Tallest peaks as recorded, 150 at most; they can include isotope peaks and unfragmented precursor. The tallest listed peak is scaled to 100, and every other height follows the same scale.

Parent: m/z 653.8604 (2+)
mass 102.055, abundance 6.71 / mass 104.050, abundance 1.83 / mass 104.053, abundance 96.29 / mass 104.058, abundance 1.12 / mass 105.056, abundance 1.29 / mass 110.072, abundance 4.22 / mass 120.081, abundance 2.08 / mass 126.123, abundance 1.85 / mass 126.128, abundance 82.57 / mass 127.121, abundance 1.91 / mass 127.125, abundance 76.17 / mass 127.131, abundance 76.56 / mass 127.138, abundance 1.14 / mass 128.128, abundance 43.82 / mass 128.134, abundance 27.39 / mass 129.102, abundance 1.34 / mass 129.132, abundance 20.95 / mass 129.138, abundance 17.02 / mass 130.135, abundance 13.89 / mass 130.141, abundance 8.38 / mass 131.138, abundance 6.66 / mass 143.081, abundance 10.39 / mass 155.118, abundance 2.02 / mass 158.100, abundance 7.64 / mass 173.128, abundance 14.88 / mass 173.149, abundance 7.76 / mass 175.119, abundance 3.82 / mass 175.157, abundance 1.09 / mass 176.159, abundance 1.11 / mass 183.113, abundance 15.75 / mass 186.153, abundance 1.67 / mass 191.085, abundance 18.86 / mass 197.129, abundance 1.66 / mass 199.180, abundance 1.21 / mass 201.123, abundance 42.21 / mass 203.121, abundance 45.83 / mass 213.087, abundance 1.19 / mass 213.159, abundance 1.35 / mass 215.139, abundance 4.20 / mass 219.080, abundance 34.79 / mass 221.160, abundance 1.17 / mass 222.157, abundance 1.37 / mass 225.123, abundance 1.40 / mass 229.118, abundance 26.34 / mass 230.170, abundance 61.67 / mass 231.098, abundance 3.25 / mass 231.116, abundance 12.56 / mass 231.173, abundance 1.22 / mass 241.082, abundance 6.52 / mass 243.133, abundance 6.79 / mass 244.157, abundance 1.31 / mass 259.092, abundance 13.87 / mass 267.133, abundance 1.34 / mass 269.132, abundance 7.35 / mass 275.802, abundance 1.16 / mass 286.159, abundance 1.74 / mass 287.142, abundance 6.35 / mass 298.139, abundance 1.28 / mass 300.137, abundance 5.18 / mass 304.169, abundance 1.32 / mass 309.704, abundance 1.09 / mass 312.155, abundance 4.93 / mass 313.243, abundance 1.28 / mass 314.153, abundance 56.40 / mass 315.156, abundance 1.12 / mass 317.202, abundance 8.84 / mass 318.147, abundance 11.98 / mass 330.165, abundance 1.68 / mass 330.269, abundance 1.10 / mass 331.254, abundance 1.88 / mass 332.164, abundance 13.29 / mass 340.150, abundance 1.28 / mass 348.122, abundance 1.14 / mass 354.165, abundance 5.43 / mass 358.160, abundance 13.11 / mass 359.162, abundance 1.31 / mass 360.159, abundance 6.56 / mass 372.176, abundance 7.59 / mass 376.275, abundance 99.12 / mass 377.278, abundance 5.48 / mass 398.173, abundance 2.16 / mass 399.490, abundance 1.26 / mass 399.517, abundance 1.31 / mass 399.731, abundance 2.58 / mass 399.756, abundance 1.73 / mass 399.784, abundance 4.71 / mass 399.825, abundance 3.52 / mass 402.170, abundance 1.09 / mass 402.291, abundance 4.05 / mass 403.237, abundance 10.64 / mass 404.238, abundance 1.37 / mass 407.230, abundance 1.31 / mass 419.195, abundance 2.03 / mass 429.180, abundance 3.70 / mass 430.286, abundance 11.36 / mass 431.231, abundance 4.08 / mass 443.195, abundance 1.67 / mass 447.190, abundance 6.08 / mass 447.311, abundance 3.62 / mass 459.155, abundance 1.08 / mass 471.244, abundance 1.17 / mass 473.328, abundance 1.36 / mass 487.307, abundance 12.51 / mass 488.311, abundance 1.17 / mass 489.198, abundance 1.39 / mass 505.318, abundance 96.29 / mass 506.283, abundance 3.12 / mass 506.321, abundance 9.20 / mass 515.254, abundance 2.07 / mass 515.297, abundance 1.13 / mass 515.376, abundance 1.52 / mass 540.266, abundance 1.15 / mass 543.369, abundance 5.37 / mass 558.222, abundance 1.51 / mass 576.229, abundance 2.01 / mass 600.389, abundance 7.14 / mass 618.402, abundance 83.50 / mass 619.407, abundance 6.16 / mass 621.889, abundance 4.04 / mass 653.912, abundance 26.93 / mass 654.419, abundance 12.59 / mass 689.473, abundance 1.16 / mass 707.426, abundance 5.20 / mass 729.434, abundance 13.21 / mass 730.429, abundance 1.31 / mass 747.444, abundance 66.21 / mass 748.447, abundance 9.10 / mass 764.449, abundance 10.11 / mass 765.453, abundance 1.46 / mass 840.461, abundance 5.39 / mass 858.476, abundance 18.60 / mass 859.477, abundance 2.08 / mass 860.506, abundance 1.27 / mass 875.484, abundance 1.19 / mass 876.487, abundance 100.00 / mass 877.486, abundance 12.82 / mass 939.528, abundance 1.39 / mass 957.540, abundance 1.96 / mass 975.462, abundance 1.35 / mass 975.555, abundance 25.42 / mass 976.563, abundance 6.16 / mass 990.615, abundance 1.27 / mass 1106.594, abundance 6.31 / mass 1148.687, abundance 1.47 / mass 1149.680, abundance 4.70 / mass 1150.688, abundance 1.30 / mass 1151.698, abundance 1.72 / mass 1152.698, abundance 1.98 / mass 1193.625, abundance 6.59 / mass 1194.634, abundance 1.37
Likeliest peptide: ISMVEELEK(+229.16)
Reliability: 99%
Modifications: a TMT 6/10/11-plex tag on K9
Theoretical neutral mass: 1305.7053 Da
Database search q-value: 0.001
Order taken from the database: none
What each peak is: y(1) at 376.275, y(2) at 505.318, y(3) at 618.402, y(4) at 747.444, y(5) at 876.487, y(6) at 975.555, y(7) at 1106.594, y(8) at 1193.625, b(2) at 201.123, b(3) at 332.164, b(4) at 431.231, y(2)-H2O at 487.307, y(3)-H2O at 600.389, y(4)-H2O at 729.434, y(5)-H2O at 858.476, y(6)-H2O at 957.540, b(2)-H2O at 183.113, b(3)-H2O at 314.153, a(2) at 173.128, a(3) at 304.169, a(4) at 403.237, internal SM-CO at 191.085, internal MV-CO at 203.121, internal EL-CO at 215.139, internal SM at 219.080, internal EL-H2O at 225.123, internal VE at 229.118, internal EE-CO at 231.098, internal MV at 231.116, internal EE-H2O at 241.082, internal EL at 243.133, internal EE at 259.092, internal SMV-H2O at 300.137, internal SMV at 318.147, internal VEE-H2O at 340.150, internal EEL-H2O at 354.165, internal VEE at 358.160, internal MVE at 360.159, internal EEL at 372.176, internal SMVE at 447.190, internal VEEL at 471.244, internal MVEE at 489.198, Imm-E at 102.055, Imm-M at 104.053, cleaved tag at 230.170, reporter at 126.123, reporter at 126.128, reporter at 127.121, reporter at 127.125, reporter at 127.131, reporter at 127.138, reporter at 128.128, reporter at 128.134, reporter at 129.132, reporter at 129.138, reporter at 130.135, reporter at 130.141, reporter at 131.138, Imm-M isotope at 105.056, cleaved tag isotope at 231.173, b(3)-H2O isotope at 315.156, internal VEE isotope at 359.162, y(1) isotope at 377.278, a(4) isotope at 404.238, y(2)-H2O isotope at 488.311, y(2) isotope at 506.321, y(3) isotope at 619.407, y(4) isotope at 748.447, y(5)-H2O isotope at 859.477, y(5) isotope at 877.486, y(6) isotope at 976.563, y(8) isotope at 1194.634

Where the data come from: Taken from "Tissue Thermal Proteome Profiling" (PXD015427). The sample derives from Rattus norvegicus. Proteins were digested with trypsin. Mass spectrometer Q Exactive, fragmentation HCD.